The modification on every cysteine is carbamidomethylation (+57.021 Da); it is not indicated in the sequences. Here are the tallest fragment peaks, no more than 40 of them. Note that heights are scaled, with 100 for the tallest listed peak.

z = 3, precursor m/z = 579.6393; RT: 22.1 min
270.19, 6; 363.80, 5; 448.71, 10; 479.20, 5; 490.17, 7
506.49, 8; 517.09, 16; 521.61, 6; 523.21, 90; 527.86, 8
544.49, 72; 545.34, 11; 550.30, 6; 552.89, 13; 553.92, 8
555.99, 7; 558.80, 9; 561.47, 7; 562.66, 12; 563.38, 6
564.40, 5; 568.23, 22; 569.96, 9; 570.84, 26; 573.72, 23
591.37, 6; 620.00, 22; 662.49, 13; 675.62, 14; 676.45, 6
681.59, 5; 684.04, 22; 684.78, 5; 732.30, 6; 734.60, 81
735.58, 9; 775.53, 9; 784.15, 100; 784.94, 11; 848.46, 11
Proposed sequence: AVVTQNIDGLHQAAGSR
Confidence: almost certain, 99%
Not ruled out: none found
Formula: C72H121N25O25
Monoisotopic mass: 1735.8965 Da
Mass error: -0.3 ppm
Matched intensity: 52%
Backbone bonds with an ion: 6 of 16
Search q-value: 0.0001
From protein: NAD-dependent protein deacetylase (cobB, A0AAC9QY94)
Organism: Eubacterium limosum
Observed mass: 1735.896 Da
Residues the ladder does not order: A1-V2, I7-D8, G9-R17
Peak labels: {"y9(2+)": 448.71, "y11(2+) +ID": 562.66, "y12(2+) +N": 620.00, "y13(2+) +Q": 684.04, "y14(2+) +T": 734.60, "y15(2+) +V": 784.15, "y15(3+)": 523.21, "b3 +AVV": 270.19, "y10(2+) or b10(2+)": 506.49, "precursor-H2O(3+)": 573.72}

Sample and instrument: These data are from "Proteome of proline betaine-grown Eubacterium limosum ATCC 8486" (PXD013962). The sample is from Eubacterium limosum. The sample: strain: ATCC 8486; material: cells; medium: defined medium with 50 mM proline betaine; treatment: growth substrate proline betaine. The protein sample was treated with trypsin for digestion. Recorded on Orbitrap Fusion. Fragments were measured at unit resolution, so match them within 0.5 m/z.